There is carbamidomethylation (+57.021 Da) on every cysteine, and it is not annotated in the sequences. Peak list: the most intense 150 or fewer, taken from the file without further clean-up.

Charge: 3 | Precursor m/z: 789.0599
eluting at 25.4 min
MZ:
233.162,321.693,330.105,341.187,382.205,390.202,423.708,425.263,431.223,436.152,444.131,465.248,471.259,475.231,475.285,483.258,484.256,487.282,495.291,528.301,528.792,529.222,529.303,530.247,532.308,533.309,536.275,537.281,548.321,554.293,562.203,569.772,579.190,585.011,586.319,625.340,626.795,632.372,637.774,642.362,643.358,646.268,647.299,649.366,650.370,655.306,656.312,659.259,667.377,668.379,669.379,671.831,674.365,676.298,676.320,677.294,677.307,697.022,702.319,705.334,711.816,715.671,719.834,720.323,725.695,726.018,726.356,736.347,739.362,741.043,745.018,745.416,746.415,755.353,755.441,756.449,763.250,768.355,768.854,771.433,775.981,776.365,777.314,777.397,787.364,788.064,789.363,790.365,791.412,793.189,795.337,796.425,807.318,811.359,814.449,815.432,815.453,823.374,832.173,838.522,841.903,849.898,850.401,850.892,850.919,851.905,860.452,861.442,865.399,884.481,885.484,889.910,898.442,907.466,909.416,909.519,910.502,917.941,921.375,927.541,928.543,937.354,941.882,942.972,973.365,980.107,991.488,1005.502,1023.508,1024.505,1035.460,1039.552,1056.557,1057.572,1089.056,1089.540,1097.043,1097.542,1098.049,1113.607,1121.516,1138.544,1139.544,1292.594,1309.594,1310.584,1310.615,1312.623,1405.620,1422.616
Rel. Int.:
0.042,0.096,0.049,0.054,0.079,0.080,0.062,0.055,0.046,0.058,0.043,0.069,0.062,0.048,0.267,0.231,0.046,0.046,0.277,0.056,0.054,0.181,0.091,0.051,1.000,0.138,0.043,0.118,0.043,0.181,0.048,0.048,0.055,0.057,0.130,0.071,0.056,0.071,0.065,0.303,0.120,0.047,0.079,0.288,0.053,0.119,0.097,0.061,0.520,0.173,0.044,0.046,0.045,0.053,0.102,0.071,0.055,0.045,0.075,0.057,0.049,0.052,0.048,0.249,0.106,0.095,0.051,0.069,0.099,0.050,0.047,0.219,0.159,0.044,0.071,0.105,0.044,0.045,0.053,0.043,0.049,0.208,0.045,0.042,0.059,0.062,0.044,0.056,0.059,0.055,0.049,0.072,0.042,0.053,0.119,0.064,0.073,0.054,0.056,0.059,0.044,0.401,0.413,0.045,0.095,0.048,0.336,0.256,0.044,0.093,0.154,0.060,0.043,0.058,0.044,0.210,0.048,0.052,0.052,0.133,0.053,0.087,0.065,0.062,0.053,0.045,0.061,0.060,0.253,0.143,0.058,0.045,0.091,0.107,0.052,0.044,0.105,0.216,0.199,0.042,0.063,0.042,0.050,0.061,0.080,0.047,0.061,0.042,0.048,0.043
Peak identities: 532.308 [y5], 667.377 [b7], 850.401 [y15 2+ 13C], 849.898 [y15 2+], 860.452 [y8], 642.362 [internal PNVAIF], 649.366 [b7-H2O], 495.291 [internal PNVAI], 475.285 [y4], 1023.508 [y9], 483.258 [b5], 745.416 [y7], 1097.542 [y20 2+ 13C], 909.519 [b9-H2O], 776.365 [y14 2+], 1098.049 [y20 2+ 13C2], 554.293 [b6], 668.379 [b7 13C], 746.415 [y7 13C], 1024.505 [y9 13C], 533.309 [y5 13C], 927.541 [b9], 655.306 [y12 2+], 814.449 [b8], 1097.043 [y20 2+], 1056.557 [b10], 1309.594 [y12], 390.202 [internal FLE], 815.453 [b8 13C], 796.425 [b8-H2O], 465.248 [b5-H2O], 1121.516 [y10-NH3], 991.488 [y18 2+], 1292.594 [y12-NH3], 1005.502 [y9-H2O], 626.795 [y11 2+], 650.370 [b7-H2O 13C], 928.543 [b9 13C], 1139.544 [y10 13C], 719.834 [y13 2+], 910.502 [b9-NH3], 569.772 [y10 2+], 1039.552 [b10-NH3], 669.379 [b7 13C2], 536.275 [b6-H2O], 1113.607 [b11], 1138.544 [y10]
Proposed peptides:
1. TAPNVAIFLEGNDYDNVGTNIK, probability 0.99
PTMs: none; Chemical formula: C104H161N27O36; Precursor error: -0.8 ppm; Share of listed intensity explained: 54%; Backbone bonds with an ion: 15 of 21; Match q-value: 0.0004; Protein: pectin lyase (DAPK24_024760, A0AAV5R335); Residues: 293-314; Neutral mass: 2364.158 Da

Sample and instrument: The study covers Pichia kudriavzevii and Pichia kluyveri. The study examines the physiological strategies by which native Pichia yeasts antagonise the grey mould fungus Botrytis cinerea. Proteomes of Pichia kluyveri and Pichia kudriavzevii grown in mono-culture were profiled by label-free proteomics; only one run per species is deposited here. Recorded for this sample: material: cells from culture; treatment: mono-culture. Digested with trypsin. The peptides were measured on timsTOF Pro.